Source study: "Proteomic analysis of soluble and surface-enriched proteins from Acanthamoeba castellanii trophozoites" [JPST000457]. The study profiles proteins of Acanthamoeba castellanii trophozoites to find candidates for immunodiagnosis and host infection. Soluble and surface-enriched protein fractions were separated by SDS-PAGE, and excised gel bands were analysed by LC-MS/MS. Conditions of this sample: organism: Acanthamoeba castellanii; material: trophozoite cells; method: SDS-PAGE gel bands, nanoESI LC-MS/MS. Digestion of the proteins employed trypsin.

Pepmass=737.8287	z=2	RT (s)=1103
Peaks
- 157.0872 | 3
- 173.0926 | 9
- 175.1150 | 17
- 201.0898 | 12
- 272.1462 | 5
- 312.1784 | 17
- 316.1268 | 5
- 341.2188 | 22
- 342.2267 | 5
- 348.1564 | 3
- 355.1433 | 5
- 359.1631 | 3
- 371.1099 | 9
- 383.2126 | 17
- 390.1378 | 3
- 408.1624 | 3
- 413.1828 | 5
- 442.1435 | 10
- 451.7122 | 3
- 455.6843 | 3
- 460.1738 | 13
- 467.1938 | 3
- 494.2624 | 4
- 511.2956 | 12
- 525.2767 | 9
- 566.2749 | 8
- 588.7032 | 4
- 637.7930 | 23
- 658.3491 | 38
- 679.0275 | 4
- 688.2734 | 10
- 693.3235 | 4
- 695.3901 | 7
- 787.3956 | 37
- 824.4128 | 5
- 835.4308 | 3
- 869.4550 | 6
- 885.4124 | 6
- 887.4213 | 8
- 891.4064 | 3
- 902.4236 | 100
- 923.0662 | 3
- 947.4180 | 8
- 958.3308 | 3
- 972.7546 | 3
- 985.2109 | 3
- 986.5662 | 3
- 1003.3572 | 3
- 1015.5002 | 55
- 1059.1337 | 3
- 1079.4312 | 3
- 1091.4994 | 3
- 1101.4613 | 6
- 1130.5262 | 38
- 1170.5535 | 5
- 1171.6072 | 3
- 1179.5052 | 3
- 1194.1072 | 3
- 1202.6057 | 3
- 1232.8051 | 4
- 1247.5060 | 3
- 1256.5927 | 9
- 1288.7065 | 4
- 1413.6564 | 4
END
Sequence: AEGSDLDEFQAHR (99%)
Error: -3.8 ppm; Explained intensity: 60%; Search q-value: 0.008; Order taken from the database: A1-E2, G3-S4, F9-Q10, H12-R13
Annotation:
| m/z | ion |
|---|---|
| 312.18 | y2 |
| 383.21 | y3 |
| 658.35 | y5 |
| 787.40 | y6 |
| 902.42 | y7 |
| 451.71 | y7²⁺ |
| 1015.50 | y8 |
| 1130.53 | y9 |
| 637.79 | y11²⁺ |
| 201.09 | b2 |
| 460.17 | b5 |
| 688.27 | b7 |
| 1256.59 | y11-H2O |
| 693.32 | y12-H2O²⁺ |
| 173.09 | a2 |